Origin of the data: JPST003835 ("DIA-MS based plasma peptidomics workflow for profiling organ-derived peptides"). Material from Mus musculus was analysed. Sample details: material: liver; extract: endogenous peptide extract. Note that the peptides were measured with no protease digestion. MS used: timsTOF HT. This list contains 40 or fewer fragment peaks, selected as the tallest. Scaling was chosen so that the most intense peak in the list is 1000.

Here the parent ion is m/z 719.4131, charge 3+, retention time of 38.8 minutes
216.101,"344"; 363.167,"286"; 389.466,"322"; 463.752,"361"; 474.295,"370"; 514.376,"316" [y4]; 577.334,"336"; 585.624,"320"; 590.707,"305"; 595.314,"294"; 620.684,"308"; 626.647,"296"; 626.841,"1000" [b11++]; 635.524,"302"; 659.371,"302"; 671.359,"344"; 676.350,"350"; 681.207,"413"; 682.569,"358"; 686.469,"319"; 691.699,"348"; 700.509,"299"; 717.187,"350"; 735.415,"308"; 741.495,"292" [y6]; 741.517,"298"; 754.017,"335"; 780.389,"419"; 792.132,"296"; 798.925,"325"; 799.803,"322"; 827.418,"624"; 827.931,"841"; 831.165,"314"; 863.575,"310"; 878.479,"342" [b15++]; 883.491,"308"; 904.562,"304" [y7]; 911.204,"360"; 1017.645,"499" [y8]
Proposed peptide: AIPRNNTEDKLYNLLLLR [fairly high]
PTMs: none
Chemical formula: C96H162N28O28
Precursor mass error: +2.8 ppm
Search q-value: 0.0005
Protein: Ubiquitin carboxyl-terminal hydrolase 15 (Usp15, Q8R5H1)
Protein's organism: Mus musculus